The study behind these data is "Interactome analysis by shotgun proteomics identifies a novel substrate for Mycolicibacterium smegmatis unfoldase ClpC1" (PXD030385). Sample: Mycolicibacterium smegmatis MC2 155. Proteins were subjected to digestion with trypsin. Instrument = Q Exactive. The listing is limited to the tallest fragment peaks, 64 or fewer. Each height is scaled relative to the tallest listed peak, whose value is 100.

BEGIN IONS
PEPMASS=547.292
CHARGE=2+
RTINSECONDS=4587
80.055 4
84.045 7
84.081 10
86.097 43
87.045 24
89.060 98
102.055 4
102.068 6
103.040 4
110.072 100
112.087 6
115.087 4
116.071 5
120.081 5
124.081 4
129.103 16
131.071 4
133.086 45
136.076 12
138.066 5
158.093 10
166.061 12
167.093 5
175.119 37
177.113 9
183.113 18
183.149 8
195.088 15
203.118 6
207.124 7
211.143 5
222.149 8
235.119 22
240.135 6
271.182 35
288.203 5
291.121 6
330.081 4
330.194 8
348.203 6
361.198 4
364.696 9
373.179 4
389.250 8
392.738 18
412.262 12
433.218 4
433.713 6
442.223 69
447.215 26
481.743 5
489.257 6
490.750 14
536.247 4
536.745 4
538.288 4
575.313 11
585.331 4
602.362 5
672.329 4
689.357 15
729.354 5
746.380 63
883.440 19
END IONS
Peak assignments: 175.12 -> y(1) +R, 288.20 -> y(2) +I, 389.25 -> y(3) +T, 575.31 -> y(5) +GE, 689.36 -> y(6) +N, 746.38 -> y(7) +G, 883.44 -> y(8) +H, 442.22 -> y(8)++, 490.75 -> y(9)++ +P, 211.14 -> b(2) +LP, 348.20 -> b(3) +H, 158.09 -> y(1)-NH3, 672.33 -> y(6)-NH3, 729.35 -> y(7)-NH3, 433.22 -> y(8)-H2O++, 433.71 -> y(8)-NH3++, 481.74 -> y(9)-H2O++, 330.19 -> b(3)-H2O, 183.15 -> a(2), 538.29 -> precursor-H2O++, 167.09 -> internal-HG-CO, 195.09 -> internal-HG, 207.12 -> internal-PH-CO, 235.12 -> internal-PH, 84.05 -> Imm-E-H2O, 86.10 -> Imm-L/I, 102.06 -> Imm-E, 110.07 -> Imm-H, 112.09 -> Imm-R-NH3
Proposed sequence: LPHGNGETIR (99%)
Modifications: none; Chemical formula: C46H76N16O15; Monoisotopic mass: 1092.5676 Da; Bonds covered: 8 of 9; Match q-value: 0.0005; Protein match: Translation initiation factor IF-2 (infB, I7FJV9); Species: Mycolicibacterium smegmatis; Observed mass: 1092.569 Da; Residues the ladder does not order: G6-E7